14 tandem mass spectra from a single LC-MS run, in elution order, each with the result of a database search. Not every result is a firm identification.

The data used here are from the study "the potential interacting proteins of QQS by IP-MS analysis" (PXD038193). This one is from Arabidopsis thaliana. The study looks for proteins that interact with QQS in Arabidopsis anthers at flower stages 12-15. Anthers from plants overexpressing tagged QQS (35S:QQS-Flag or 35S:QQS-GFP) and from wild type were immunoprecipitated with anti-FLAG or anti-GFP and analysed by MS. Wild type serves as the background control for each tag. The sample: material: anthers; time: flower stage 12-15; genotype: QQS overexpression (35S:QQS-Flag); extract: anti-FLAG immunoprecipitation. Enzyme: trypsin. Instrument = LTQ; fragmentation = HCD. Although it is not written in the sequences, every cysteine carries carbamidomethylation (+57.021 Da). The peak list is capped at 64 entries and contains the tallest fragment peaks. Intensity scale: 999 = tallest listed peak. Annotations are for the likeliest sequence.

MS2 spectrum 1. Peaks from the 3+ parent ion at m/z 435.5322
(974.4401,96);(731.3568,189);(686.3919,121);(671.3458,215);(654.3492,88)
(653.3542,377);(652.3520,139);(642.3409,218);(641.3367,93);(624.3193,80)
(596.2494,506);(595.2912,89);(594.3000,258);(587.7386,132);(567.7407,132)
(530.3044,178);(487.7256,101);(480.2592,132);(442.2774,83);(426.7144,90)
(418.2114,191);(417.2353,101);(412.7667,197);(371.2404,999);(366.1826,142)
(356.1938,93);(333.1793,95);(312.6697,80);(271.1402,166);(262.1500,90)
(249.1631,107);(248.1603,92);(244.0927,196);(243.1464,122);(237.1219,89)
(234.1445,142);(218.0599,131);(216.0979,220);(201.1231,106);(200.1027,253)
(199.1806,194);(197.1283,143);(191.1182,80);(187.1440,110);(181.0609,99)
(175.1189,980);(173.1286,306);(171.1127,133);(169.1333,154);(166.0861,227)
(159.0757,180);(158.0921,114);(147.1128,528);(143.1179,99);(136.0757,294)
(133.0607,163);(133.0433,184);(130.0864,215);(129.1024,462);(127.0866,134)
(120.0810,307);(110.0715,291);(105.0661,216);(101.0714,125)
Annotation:
ion	m/z
y1 +R	175.1189
y2 +S	262.1500
y4 +FA	480.2592
y5 +N	594.3000
y6 +H	731.3568
y6++	366.1826
y8 +NE	974.4401
y8++	487.7256
y9++ +C	567.7407
y10++ +G	596.2494
b2 +IG	171.1127
y1-NH3	158.0921
y10-NH3++	587.7386
a2	143.1179
H immonium	110.0715
F immonium	120.0810
C(cam) immonium	133.0433
Rank 1: IGCNEHNFASR
Confidence in the match: 99%
PTMs: only the fixed ones
Share of listed intensity explained: 31%

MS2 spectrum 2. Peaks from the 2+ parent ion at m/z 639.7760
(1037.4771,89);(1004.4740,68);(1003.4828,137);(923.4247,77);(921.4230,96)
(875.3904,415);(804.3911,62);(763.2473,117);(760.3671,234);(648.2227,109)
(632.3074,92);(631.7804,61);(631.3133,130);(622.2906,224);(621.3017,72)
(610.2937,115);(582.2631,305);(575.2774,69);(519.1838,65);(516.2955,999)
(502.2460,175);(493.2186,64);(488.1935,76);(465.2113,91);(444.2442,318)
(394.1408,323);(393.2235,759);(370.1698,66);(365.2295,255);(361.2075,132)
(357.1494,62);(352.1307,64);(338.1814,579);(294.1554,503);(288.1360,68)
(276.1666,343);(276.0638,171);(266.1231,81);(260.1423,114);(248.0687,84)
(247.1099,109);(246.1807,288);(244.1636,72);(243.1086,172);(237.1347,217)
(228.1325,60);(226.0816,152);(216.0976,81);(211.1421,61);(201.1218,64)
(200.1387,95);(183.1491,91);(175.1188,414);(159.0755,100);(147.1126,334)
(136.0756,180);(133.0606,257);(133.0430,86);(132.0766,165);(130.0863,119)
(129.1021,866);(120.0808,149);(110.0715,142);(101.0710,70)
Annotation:
ion	m/z
y1 +R	175.1188
y4 +PMI	516.2955
y5 +D	631.3133
y6 +E	760.3671
y7 +D	875.3904
y8 +K	1003.4828
y8++	502.2460
y9++ +C	582.2631
b2 +DC	276.0638
b4 +KD	519.1838
b5 +E	648.2227
b6 +D	763.2473
a2	248.0687
KDED internal	488.1935
C(cam) immonium	133.0430
Rank 1: DCKDEDPMIR
Confidence in the match: 99%
PTMs: only the fixed ones
Share of listed intensity explained: 29%

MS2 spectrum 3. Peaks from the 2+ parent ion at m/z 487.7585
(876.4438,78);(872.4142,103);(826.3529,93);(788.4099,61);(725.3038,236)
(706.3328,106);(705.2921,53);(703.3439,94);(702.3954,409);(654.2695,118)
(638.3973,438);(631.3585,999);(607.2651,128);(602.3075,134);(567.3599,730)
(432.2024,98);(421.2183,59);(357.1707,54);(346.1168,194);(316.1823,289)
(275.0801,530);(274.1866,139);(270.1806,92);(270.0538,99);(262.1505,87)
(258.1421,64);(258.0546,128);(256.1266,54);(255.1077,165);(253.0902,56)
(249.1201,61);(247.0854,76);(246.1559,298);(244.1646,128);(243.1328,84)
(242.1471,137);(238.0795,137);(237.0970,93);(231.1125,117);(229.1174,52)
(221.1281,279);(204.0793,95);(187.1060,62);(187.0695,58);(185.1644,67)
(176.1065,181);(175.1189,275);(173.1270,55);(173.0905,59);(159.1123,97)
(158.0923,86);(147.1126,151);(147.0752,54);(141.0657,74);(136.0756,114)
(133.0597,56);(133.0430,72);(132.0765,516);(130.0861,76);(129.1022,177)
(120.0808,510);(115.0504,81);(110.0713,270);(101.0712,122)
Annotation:
ion	m/z
y1 +R	175.1189
y3 +PC	432.2024
y5 +AV	602.3075
y7 +SV	788.4099
b2 +VS	187.1060
y1-NH3	158.0923
b3-H2O	256.1266
a2	159.1123
C(cam) immonium	133.0430
Rank 1: VSSVAVPCR
Confidence in the match: 90%
PTMs: only the fixed ones
Share of listed intensity explained: 9%

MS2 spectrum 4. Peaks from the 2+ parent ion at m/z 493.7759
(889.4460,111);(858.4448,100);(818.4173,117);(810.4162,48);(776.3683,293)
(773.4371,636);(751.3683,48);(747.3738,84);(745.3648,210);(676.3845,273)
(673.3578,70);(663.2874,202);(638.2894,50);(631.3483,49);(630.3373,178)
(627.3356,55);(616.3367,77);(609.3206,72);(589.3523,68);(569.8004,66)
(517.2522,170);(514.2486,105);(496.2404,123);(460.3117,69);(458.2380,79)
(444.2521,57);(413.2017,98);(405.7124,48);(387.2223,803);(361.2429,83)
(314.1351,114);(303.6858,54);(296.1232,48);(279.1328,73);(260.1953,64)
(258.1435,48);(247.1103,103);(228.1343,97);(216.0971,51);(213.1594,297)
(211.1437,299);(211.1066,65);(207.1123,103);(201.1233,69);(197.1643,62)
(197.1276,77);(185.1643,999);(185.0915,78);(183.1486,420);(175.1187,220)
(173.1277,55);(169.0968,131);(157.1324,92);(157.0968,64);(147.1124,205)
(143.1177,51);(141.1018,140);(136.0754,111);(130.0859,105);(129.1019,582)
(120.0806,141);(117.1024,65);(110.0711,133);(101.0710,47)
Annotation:
ion	m/z
y1 +R	175.1187
y4 +PNM	517.2522
y5 +I	630.3373
y6 +D	745.3648
y7 +I	858.4448
Rank 1: KIDIPNMR
Confidence in the match: 90%
PTMs: none
Share of listed intensity explained: 9%

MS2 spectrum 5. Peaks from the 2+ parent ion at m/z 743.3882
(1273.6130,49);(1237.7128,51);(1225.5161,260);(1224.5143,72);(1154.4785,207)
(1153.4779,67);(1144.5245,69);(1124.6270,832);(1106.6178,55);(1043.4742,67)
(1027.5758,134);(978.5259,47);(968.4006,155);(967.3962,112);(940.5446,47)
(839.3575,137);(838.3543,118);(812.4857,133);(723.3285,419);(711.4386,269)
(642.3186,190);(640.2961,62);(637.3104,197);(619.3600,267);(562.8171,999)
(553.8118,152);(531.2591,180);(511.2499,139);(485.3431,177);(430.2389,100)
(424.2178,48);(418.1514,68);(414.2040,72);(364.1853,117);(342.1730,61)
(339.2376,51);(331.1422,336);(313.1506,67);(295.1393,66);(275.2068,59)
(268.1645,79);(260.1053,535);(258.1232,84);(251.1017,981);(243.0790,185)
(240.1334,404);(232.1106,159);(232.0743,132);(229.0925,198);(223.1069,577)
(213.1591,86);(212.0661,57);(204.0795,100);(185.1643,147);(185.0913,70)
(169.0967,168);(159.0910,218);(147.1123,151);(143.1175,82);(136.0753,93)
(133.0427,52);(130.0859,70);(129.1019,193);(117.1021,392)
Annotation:
ion	m/z
y4	430.2389
y6 +PD	642.3186
y11	1273.6130
y11++	637.3104
b2 +LV	213.1591
y6-NH3++	313.1506
a2	185.1643
W immonium	159.0910
Rank 1: LVWDTTKPDGTPR
Confidence in the match: 90%
PTMs: none
Share of listed intensity explained: 9%
Likely interfering peptide: VCAWEDPDSNYK, 2+, precursor 742.31. Ions: y1 147.1123, b2 260.1053, b3 331.1422, y3 424.2178, y4 511.2499, y6 723.3285, y7 838.3543, y8 967.3962, y9 1153.4779, y10 1224.5143

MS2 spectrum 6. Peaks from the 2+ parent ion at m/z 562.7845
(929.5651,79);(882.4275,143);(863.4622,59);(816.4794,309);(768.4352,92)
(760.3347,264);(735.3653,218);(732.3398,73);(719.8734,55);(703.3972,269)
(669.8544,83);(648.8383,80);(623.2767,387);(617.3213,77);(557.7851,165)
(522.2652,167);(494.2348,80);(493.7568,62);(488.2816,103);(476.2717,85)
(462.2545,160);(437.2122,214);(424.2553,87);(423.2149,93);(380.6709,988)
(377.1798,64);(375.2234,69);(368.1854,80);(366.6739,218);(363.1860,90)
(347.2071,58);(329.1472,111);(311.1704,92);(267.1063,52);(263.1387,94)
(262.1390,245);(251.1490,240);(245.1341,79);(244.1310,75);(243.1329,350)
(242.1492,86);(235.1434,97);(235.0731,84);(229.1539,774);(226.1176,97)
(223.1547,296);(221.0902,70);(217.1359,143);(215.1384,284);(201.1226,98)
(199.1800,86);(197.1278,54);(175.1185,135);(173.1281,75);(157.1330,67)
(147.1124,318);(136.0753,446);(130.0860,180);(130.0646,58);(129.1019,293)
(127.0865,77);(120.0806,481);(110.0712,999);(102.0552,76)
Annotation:
ion	m/z
y1 +K	147.1124
y6	735.3653
y6++	368.1854
y7 +F	882.4275
b2 +IE	243.1329
y1-H2O	129.1019
y1-NH3	130.0860
a2	215.1384
E immonium	102.0552
F immonium	120.0806
Rank 1: IEFPQSFEK
Confidence in the match: 90%
PTMs: none
Share of listed intensity explained: 21%
Likely interfering peptide: HINEEHILGAISIDK, 3+, precursor 563.64. Ions: b2 251.1490, y2 262.1390, y3 375.2234, y4 462.2545, b4 494.2348, b5 623.2767, y7 703.3972, b6 760.3347, y8 816.4794, y9 929.5651

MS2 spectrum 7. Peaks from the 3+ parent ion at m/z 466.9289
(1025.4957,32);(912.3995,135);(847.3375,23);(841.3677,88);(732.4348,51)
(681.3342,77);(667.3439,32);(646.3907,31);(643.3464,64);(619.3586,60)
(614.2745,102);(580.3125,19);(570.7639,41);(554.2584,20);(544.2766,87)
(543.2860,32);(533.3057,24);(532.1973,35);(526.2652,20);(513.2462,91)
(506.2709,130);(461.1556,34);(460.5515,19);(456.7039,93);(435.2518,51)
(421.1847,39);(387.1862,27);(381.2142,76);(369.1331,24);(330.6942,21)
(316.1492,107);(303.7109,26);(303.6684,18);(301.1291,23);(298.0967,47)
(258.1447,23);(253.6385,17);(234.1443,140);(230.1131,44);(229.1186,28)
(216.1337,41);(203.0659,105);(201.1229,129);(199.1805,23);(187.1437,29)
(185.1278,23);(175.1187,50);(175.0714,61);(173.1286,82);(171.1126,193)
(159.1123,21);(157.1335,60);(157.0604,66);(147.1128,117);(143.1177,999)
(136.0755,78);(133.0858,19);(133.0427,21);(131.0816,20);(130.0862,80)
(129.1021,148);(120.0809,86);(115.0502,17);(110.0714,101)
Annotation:
ion	m/z
y1 +R	175.1187
y4 +PAY	506.2709
y4++	253.6385
y5 +I	619.3586
y6 +L	732.4348
y7++ +H	435.2518
y9++ +SE	543.2860
y11++ +SL	643.3464
b2 +IS	201.1229
b6	667.3439
a2	173.1286
H immonium	110.0714
Y immonium	136.0755
Rank 1: ISLSEHLIPAYR
Confidence in the match: 99%
PTMs: none
Share of listed intensity explained: 19%
Likely interfering peptide: GLSDLACHYFSK, 3+, precursor 466.55. Ions: y1 147.1128, b2 171.1126, y2 234.1443, b3 258.1447, y3 381.2142, y4 544.2766, y5 681.3342, y6 841.3677, y7 912.3995

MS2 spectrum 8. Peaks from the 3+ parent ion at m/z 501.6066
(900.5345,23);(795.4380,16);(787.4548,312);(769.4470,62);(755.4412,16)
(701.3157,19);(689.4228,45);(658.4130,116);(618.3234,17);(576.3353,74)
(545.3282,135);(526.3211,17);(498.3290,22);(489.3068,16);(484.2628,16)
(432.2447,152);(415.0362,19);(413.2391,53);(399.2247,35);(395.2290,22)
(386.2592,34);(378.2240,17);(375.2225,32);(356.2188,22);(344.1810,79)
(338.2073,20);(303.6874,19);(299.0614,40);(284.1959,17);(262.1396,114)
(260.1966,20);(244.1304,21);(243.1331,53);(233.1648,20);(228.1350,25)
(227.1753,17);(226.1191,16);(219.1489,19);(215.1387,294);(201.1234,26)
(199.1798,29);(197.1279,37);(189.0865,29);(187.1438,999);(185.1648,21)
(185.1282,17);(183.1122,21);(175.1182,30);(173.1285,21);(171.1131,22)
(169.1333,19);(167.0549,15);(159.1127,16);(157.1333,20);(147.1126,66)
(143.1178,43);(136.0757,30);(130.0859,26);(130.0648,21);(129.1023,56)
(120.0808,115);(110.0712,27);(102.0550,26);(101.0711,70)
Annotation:
ion	m/z
y1 +K	147.1126
y2 +L	260.1966
y4 +TQ	489.3068
y5 +S	576.3353
y6 +L	689.4228
b7	701.3157
y1-H2O	129.1023
y1-NH3	130.0859
a2	189.0865
Q immonium	101.0711
E immonium	102.0550
Rank 1: SEQVDAALLSTQLK
Confidence in the match: 90%
PTMs: none
Share of listed intensity explained: 12%
Likely interfering peptide: TLEILGIDK, 2+, precursor 501.30. Ions: b2 215.1387, y2 262.1396, b3 344.1810, y3 375.2225, y4 432.2447, y5 545.3282, y6 658.4130, y7 787.4548

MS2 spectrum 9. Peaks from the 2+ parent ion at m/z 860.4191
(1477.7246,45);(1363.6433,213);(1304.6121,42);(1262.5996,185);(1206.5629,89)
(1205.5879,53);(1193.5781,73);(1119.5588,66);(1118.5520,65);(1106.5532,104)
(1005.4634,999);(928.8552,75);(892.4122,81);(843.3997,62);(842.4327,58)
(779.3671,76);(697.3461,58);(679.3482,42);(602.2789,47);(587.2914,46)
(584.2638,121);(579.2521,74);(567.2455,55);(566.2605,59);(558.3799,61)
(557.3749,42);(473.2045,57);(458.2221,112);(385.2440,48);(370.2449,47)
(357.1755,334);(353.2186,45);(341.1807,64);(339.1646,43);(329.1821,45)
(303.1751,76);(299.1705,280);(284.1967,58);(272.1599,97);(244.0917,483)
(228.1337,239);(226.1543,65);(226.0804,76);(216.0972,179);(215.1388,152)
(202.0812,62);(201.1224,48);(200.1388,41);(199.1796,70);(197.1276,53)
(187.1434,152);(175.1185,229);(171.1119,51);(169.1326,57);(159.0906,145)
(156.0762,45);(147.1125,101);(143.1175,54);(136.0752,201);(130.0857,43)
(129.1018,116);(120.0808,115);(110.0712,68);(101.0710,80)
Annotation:
ion	m/z
y1 +R	175.1185
y5	579.2521
y7 +SI	779.3671
y9 +PE	1005.4634
y10 +I	1118.5520
y11 +S	1205.5879
y12 +G	1262.5996
y13 +T	1363.6433
b2 +NE	244.0917
b3 +L	357.1755
b4 +T	458.2221
b6 +GS	602.2789
b2-H2O	226.0804
b3-H2O	339.1646
b6-H2O	584.2638
b7-H2O	697.3461
a2	216.0972
a3	329.1821
LT-CO internal	187.1434
LT-H2O internal	197.1276
SI internal	201.1224
LT internal	215.1388
LTG internal	272.1599
y10 M+1	1119.5588
Rank 1: NELTGSIPESISGMER
Confidence in the match: 99%
PTMs: none
Share of listed intensity explained: 56%

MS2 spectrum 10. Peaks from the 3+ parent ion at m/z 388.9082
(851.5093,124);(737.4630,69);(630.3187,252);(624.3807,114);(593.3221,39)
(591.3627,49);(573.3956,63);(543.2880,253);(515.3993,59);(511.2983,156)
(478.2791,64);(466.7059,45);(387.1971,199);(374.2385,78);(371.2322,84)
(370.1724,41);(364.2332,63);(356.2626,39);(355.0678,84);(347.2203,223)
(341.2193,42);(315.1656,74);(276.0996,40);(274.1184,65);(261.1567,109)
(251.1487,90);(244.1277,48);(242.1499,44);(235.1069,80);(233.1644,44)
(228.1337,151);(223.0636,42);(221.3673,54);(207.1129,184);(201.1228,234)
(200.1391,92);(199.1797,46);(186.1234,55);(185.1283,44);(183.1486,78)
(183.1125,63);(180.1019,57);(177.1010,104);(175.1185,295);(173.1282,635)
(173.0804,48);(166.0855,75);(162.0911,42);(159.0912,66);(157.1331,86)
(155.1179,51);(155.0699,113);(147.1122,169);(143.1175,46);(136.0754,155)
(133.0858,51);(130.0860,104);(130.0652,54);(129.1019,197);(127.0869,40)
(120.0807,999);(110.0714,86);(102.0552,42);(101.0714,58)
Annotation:
ion	m/z
y1 +K	147.1122
y2 +N	261.1567
y3 +L	374.2385
y4 +H	511.2983
y5 +I	624.3807
y6 +L	737.4630
y7 +N	851.5093
b2 +LS	201.1228
y1-H2O	129.1019
y1-NH3	130.0860
y2-NH3	244.1277
b2-H2O	183.1125
a2	173.1282
SLN internal	315.1656
LNL internal	341.2193
LIH internal	364.2332
NLIH internal	478.2791
H immonium	110.0714
Rank 1: LSLNLIHLNK
Confidence in the match: 99%
PTMs: none
Share of listed intensity explained: 33%

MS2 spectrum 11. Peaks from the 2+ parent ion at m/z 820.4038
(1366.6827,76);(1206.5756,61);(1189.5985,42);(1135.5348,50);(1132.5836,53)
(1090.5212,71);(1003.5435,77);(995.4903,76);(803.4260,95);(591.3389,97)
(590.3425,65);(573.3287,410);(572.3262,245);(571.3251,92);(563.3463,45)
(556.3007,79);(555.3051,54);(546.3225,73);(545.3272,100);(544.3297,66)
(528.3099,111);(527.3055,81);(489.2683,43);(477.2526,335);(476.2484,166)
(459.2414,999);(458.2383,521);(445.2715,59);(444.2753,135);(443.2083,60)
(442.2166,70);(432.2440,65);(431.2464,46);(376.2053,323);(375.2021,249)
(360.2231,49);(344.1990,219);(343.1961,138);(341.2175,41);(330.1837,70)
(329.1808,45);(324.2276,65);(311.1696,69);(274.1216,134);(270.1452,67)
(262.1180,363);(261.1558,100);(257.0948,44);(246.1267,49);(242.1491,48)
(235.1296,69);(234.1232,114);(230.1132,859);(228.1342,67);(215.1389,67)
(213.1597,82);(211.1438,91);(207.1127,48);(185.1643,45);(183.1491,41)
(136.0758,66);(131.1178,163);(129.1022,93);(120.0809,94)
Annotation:
ion	m/z
y2 +NK	261.1558
y3 +V	360.2231
y4 +E	489.2683
y7 +SNL	803.4260
y9 +SL	1003.5435
y10 +E	1132.5836
y12 +SF	1366.6827
b2 +LC	274.1216
y1-H2O	129.1022
y3-NH3	343.1961
a2	246.1267
F immonium	120.0809
Rank 1: LCSFESLSNLEVNK
Confidence in the match: 90%
PTMs: only the fixed ones
Share of listed intensity explained: 12%

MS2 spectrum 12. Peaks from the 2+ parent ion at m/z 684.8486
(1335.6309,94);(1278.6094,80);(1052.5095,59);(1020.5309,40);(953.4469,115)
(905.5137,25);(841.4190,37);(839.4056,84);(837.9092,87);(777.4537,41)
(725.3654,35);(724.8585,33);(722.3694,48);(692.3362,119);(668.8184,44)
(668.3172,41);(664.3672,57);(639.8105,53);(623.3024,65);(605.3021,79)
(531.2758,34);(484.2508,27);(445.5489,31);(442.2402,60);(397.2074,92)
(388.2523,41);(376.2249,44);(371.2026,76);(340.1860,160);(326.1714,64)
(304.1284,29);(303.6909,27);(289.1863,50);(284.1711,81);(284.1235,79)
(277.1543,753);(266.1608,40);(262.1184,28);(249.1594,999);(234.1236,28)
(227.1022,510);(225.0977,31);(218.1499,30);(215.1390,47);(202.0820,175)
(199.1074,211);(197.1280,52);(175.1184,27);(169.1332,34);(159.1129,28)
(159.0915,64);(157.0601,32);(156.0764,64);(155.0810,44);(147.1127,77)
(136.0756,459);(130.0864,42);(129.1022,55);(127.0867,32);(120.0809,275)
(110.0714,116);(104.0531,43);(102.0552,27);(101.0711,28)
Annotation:
ion	m/z
y1 +K	147.1127
y2 +A	218.1499
y3 +A	289.1863
y4 +V	388.2523
y6 +FE	664.3672
y7 +L	777.4537
y8 +Q	905.5137
y9 +D	1020.5309
b2 +SN	202.0820
y1-H2O	129.1022
y1-NH3	130.0864
Q immonium	101.0711
E immonium	102.0552
F immonium	120.0809
Rank 1: SNFDQLFEVAAK
Confidence in the match: 90%
PTMs: none
Share of listed intensity explained: 15%

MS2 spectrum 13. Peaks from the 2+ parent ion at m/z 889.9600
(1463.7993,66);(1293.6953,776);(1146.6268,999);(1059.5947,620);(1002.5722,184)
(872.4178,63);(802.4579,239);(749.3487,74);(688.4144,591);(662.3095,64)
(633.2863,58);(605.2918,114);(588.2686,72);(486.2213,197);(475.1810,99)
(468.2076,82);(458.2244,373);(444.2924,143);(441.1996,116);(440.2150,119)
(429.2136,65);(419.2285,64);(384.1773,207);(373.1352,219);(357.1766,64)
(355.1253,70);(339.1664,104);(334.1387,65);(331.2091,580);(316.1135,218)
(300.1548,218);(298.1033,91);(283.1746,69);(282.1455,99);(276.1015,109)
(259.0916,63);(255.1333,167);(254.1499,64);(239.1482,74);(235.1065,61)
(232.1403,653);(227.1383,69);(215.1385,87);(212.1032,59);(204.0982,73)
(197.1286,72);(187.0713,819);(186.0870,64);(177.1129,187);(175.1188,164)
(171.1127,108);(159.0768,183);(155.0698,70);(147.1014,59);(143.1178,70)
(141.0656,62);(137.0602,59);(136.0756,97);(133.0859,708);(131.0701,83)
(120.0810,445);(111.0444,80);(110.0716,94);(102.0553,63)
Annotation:
ion	m/z
y1 +R	175.1188
y2 +G	232.1403
y3 +V	331.2091
y4 +I	444.2924
y6 +PF	688.4144
y7 +N	802.4579
y9 +LS	1002.5722
y10 +G	1059.5947
y11 +S	1146.6268
y12 +F	1293.6953
y14 +GL	1463.7993
b2 +GE	187.0713
b3 +E	316.1135
b4 +G	373.1352
b5 +L	486.2213
b6 +F	633.2863
b3-H2O	298.1033
b4-H2O	355.1253
b5-H2O	468.2076
b9-H2O	872.4178
a2	159.0768
a5	458.2244
a6	605.2918
GL-CO internal	143.1178
GL internal	171.1127
NP internal	212.1032
FS internal	235.1065
EE internal	259.0916
EGL-H2O internal	282.1455
EGL internal	300.1548
E immonium	102.0553
F immonium	120.0810
Rank 1: GEEGLFSGLSNPFIVGR
Confidence in the match: 70%
Alternative assignments: GEEGLFSGLSNPFLVGR, probability 30%
The I/L forms fit the peaks equally well.

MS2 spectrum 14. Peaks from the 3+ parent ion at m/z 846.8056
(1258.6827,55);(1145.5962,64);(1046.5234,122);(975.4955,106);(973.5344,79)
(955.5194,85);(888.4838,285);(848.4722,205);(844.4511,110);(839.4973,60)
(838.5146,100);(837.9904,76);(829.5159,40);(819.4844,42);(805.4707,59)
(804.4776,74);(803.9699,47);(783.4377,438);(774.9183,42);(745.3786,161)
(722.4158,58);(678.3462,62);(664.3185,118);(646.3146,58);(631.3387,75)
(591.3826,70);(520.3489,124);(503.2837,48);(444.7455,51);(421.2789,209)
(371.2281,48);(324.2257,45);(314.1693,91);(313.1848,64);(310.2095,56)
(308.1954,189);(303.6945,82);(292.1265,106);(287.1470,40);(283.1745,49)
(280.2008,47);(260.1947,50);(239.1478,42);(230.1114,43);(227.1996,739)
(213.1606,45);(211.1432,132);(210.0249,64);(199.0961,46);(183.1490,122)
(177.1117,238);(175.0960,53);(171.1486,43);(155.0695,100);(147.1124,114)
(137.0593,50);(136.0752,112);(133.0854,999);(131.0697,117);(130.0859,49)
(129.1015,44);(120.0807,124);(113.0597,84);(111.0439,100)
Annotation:
ion	m/z
y1 +K	147.1124
y2 +I	260.1947
y4 +DQ	503.2837
y6 +GA	631.3387
y7 +N	745.3786
y8 +V	844.4511
y9 +M	975.4955
y10 +A	1046.5234
y11 +V	1145.5962
y12 +L	1258.6827
y15++ +PPI	783.4377
b2 +YQ	292.1265
b6	664.3185
b9 +PLV	973.5344
y1-H2O	129.1015
y1-NH3	130.0859
y3-NH3	371.2281
y15-NH3++	774.9183
b6-H2O	646.3146
b9-H2O	955.5194
PPI internal	308.1954
PLV internal	310.2095
LPL internal	324.2257
PPIL internal	421.2789
PPILV internal	520.3489
PPILVA internal	591.3826
Y immonium	136.0752
Rank 1: YQATSLPLVPPILVAMVNGADQIK
Confidence in the match: 99%
PTMs: none
Share of listed intensity explained: 37%